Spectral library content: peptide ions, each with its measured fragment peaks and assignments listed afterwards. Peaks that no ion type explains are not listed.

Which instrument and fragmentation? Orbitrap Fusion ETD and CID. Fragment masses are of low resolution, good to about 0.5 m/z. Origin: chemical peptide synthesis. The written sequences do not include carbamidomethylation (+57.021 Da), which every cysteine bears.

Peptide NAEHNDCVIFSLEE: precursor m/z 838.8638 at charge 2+
477.21	45	y4
624.37	57	y5
737.33	36	y6
765.41	71	b13++
829.59	98	parent-H2O++
940.40	47	b8
1053.45	100	b9
1054.50	24	b9 13C
1200.52	90	b10
1201.38	30	b10 13C
1287.57	23	b11
1400.68	31	b12
Chance of being right: 99%